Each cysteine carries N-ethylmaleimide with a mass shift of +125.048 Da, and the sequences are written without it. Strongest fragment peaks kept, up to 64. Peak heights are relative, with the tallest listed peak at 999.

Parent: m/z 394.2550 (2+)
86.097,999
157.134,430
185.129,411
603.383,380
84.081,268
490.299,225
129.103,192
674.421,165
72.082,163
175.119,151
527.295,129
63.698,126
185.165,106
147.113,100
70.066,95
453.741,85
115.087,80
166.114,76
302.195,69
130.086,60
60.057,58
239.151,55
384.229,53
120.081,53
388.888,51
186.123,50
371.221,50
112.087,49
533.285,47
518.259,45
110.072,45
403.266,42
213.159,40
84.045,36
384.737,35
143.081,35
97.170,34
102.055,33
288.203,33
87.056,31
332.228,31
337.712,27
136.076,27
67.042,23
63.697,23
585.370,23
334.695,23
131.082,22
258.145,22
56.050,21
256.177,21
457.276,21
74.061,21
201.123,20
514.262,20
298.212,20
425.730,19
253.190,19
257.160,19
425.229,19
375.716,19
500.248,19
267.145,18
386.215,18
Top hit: LALSAGKK (99%)
PTMs: none
Bonds covered: 6 of 7
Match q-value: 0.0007
Organism: Drosophila melanogaster
Neutral mass: 786.495 Da
Order not fixed by the main ion series: G6-K7
Ions assigned:
- 84.081: immonium K-NH3
- 86.097: immonium L/I
- 129.103: y1-H2O
- 130.086: y1-NH3
- 147.113: y1
- 157.134: a2
- 185.129: b2
- 186.123: internal-GK
- 201.123: internal-LS
- 257.160: internal-AGK
- 298.212: b3
- 302.195: y6++
- 332.228: y3
- 337.712: y7++
- 403.266: y4
- 490.299: y5
- 585.370: y6-H2O
- 603.383: y6
- 674.421: y7

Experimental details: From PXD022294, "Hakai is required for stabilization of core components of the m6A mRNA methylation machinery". Taxon: Drosophila melanogaster. Recorded for this sample: strain: S2R+; material: cells; genotype: control knockdown (lacZ dsRNA). Protease used: trypsin. Fragmentation by HCD; spectra measured on Q Exactive Plus.